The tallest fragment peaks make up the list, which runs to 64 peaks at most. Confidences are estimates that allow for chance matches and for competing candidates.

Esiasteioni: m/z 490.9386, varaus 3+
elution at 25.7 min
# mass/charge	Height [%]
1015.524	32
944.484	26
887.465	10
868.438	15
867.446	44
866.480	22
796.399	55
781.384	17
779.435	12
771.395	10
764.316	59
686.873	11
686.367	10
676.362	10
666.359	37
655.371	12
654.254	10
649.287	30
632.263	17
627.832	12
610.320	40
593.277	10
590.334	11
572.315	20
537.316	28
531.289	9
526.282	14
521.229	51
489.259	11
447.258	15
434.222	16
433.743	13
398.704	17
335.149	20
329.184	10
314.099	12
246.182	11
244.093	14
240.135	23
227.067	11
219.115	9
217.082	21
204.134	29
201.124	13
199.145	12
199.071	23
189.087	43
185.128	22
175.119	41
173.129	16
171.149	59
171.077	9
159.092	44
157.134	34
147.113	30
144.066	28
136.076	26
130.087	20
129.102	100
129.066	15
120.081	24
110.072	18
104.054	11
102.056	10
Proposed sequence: VVEKAGPAENVMVK - 99%
Modified residues: none | Chemical formula: C64H111N17O20S | Explained intensity: 27% | Bond coverage: 9 of 13 | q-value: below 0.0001 | Taxon: Mus musculus | Precursor neutral mass: 1469.794 Da | Residues whose order the peaks leave open: P7-E9, N10-M12
Labelled peaks: 129.102 y1-H2O; 171.149 a2; 1015.524 y10; 147.113 y1; 944.484 y9; 130.087 y1-NH3; 572.315 y11²⁺; 199.145 b2; 627.832 y12-H2O²⁺; 246.182 y2; 104.054 immonium M; 590.334 y5; 489.259 b10-H2O²⁺; 686.873 y13²⁺ 13C; 887.465 y8; 686.367 y13²⁺; 102.056 immonium E

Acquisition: Sample source (organism): Mus musculus. Enzyme used for proteolysis: trypsin. The measurements used Q Exactive HF as the mass spectrometer and HCD for fragmentation.